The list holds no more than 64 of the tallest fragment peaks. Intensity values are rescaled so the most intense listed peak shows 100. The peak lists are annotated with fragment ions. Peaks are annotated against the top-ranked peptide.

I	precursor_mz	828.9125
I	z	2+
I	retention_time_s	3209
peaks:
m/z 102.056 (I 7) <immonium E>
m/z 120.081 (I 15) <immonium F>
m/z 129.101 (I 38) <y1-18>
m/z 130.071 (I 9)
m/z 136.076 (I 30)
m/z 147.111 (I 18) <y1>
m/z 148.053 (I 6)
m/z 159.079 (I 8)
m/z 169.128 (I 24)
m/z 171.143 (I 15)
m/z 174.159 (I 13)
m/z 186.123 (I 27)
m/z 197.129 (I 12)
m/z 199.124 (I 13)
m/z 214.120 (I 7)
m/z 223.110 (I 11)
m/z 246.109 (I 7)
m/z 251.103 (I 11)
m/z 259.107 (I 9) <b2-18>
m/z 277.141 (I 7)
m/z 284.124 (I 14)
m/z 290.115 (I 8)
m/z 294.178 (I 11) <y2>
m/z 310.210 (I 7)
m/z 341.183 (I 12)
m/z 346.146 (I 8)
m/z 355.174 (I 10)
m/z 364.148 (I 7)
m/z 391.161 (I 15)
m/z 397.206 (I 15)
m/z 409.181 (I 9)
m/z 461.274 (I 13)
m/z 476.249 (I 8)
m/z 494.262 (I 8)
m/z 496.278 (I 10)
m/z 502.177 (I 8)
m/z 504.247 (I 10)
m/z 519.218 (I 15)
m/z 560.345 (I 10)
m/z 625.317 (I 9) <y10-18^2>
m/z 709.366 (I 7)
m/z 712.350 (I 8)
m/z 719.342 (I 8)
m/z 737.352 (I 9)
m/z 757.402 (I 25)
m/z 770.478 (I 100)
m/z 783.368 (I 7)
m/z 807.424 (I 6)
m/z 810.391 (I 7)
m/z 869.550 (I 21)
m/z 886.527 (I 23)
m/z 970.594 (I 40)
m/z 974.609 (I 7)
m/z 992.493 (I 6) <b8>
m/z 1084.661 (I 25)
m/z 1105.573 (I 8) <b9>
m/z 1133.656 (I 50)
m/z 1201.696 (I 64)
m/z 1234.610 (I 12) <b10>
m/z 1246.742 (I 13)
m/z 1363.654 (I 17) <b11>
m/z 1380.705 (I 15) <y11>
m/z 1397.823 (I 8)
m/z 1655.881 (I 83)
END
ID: FELRPDFSLEEFK, strong, 90%
Molecular formula: C78H113N17O23; Calculated monoisotopic mass: 1655.8195 Da; Precursor mass error: -5.5 ppm; Bond coverage: 6 of 12; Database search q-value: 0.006; Measured neutral mass: 1655.810 Da; Order taken from the database: F1-E2, L3-S8
Likely also present: YSGTLYTVPLVNSLK, 2+, precursor 827.95. Ions: b2 251.103, y4 461.274, y5 560.345, y7 770.478, y8 869.550, y9 970.594, y10 1133.656, y11 1246.742

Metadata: The proteins underwent trypsin digestion.